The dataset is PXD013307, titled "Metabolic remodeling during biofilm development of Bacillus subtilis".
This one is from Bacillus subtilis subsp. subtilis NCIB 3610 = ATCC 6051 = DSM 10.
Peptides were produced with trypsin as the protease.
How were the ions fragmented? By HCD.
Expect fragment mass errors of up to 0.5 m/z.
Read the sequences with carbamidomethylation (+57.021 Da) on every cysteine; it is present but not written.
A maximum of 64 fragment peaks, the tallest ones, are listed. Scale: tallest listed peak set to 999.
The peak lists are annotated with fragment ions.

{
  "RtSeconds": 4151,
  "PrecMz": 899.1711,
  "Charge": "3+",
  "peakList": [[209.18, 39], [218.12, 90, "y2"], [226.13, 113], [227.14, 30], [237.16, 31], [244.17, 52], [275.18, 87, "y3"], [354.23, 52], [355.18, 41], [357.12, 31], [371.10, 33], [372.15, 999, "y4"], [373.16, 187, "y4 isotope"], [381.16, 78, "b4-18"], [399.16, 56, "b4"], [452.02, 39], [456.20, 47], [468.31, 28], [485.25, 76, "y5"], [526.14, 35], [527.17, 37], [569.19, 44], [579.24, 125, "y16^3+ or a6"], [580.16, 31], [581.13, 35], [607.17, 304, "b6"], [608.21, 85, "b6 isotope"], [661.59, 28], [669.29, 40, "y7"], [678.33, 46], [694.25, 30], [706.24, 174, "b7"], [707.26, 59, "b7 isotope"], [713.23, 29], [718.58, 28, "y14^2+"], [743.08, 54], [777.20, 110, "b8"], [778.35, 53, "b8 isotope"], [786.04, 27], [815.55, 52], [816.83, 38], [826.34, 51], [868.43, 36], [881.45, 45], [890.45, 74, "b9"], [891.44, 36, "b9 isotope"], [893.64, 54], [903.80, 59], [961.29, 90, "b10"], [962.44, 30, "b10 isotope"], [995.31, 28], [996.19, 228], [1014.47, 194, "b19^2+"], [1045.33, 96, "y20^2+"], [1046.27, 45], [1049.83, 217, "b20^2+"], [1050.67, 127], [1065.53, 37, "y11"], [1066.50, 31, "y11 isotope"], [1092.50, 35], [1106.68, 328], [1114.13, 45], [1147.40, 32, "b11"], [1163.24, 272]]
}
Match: (-17.03)-QADTAHVALAWLLTRPAIDAIIPGAK, probability 99%
Mods: cyclisation to pyroglutamate on the N-terminus; Elemental formula: C124H199N33O34; Calculated monoisotopic mass: 2694.4857 Da; Precursor error: +2.1 ppm; Bonds covered: 15 of 25; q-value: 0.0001; Source protein: Uncharacterized oxidoreductase YccK (yccK, P46905); Position in protein: 256-281; Protein's organism: Bacillus subtilis; Neutral mass: 2694.491 Da